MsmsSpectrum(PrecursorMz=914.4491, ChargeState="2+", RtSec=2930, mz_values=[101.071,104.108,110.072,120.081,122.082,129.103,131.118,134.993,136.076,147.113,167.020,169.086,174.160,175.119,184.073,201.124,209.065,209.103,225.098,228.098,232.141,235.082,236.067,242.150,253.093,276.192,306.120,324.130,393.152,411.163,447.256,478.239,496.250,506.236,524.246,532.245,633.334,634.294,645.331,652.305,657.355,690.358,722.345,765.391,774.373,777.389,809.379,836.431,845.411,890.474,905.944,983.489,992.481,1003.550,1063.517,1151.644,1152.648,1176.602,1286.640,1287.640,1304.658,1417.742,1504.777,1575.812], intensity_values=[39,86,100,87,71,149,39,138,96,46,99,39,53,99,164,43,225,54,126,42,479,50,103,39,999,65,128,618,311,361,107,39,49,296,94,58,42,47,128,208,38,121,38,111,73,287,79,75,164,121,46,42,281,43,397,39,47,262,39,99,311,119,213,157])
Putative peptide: DHASIQLAFAELNADGR
Probability: 90%
PTMs: none
Molecular formula: C78H122N24O27
Calculated mass: 1826.8911 Da
Precursor mass error: -4.1 ppm
Intensity explained: 74%
Backbone bonds with an ion: 13 of 16
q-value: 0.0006
Precursor neutral mass: 1826.884 Da
Residues whose order the peaks leave open: D1-H2, N13-D15
Labelled peaks: 175.12 (y(1)), 232.14 (y(2)), 532.25 (y(5)), 645.33 (y(6)), 774.37 (y(7)), 845.41 (y(8)), 992.48 (y(9)), 1063.52 (y(10)), 1176.60 (y(11)), 1304.66 (y(12)), 1417.74 (y(13)), 1504.78 (y(14)), 1575.81 (y(15)), 253.09 (b(2)), 324.13 (b(3)), 411.16 (b(4)), 524.25 (b(5)), 652.31 (b(6)), 765.39 (b(7)), 836.43 (b(8)), 983.49 (b(9)), 1286.64 (y(12)-H2O), 1287.64 (y(12)-NH3), 235.08 (b(2)-H2O), 306.12 (b(3)-H2O), 393.15 (b(4)-H2O), 506.24 (b(5)-H2O), 634.29 (b(6)-H2O), 225.10 (a(2)), 496.25 (a(5)), 905.94 (precursor-NH3++), 201.12 (internal SI), 209.10 (internal HA), 242.15 (internal IQ), 101.07 (imm(Q)), 110.07 (imm(H)), 120.08 (imm(F))

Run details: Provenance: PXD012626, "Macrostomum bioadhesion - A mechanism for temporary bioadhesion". Species of origin: Macrostomum lignano. The sample: strain: DV1. Enzyme: trypsin. Note that the data were acquired on Q Exactive with HCD fragmentation.